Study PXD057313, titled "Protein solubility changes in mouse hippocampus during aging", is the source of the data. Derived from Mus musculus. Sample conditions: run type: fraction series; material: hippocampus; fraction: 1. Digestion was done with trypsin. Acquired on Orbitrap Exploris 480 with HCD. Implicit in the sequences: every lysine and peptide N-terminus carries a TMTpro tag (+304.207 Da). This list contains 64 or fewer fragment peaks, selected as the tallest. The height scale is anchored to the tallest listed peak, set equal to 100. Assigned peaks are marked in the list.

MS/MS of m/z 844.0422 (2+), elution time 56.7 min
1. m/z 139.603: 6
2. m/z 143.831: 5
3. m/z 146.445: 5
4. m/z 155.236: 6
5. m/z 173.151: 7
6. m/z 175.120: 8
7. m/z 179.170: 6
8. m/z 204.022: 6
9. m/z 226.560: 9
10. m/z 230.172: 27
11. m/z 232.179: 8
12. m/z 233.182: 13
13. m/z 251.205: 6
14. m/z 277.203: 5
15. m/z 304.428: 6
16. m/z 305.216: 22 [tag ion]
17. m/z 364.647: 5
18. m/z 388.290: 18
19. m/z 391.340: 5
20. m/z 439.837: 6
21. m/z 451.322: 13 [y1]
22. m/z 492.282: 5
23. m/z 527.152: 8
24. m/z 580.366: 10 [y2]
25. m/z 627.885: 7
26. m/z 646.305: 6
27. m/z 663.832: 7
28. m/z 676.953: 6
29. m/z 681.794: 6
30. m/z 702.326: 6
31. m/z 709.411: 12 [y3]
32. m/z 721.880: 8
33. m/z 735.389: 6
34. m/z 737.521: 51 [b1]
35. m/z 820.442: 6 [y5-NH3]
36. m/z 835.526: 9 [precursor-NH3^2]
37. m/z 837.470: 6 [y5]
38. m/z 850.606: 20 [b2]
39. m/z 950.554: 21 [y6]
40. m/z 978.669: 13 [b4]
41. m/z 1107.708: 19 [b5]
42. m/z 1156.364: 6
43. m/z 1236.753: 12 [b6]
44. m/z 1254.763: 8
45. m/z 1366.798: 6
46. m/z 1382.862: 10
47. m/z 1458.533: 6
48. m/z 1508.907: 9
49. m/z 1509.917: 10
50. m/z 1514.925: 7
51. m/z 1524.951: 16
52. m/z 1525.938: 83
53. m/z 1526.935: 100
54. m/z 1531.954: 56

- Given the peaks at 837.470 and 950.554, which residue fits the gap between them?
  The gap is 113.084, which matches leucine or isoleucine (L/I), residue mass 113.084.

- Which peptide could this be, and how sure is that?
  KIGAEEK
Posterior probability: 0.95
Not ruled out: n/a

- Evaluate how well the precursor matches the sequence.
  The error is +11.9 ppm, given a calculated m/z of 844.0322.